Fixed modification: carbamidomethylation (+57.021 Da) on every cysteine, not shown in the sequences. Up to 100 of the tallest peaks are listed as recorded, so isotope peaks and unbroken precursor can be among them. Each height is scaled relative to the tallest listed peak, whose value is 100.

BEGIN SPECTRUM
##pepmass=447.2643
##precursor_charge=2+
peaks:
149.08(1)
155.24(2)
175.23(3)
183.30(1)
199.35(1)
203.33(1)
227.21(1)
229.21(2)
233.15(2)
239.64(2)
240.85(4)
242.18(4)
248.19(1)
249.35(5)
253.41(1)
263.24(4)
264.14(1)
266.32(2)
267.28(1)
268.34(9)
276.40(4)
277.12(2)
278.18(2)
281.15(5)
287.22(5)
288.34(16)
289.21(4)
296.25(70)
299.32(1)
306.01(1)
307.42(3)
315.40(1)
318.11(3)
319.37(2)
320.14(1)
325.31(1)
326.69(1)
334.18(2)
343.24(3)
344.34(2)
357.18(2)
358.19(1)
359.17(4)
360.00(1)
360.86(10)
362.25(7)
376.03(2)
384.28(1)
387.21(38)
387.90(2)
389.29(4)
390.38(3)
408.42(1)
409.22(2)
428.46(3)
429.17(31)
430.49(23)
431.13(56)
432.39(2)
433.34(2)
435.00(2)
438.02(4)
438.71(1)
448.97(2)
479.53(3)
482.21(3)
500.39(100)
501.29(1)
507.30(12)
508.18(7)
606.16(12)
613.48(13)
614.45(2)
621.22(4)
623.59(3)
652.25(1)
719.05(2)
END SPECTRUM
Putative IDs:
- S(+79.97)LLLVIR | 0.99
Theoretical neutral mass: 892.5147 Da
Mass error: -0.7 ppm
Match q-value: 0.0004
Labelled peaks: 175.23 y1; 281.15 b2; 288.34 y2; 296.25 b3-H3PO4; 387.21 y3; 409.22 b4-H3PO4; 500.39 y4; 501.29 y4 13C; 507.30 b4; 606.16 b5; 613.48 y5; 614.45 y5 13C

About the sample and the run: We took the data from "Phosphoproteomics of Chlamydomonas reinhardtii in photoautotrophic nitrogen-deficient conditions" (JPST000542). The study asks which phosphorylation events depend on the kinase TAR1 in Chlamydomonas reinhardtii under photoautotrophic nitrogen-deficient conditions with air containing 5% CO2. Wild type, the tar1-1 mutant and a third line (C1, probably a complemented line) were sampled at 0, 0.5 and 6 h, with four replicates each, for phosphoproteomics. Recorded for this sample: organism: Chlamydomonas reinhardtii; material: cells; genotype: wild type; medium: photoautotrophic, nitrogen-deficient, air with 5% CO2. The sample was digested using trypsin. Instrument = LTQ Orbitrap. Fragments were measured at unit resolution, so match them within 0.5 m/z.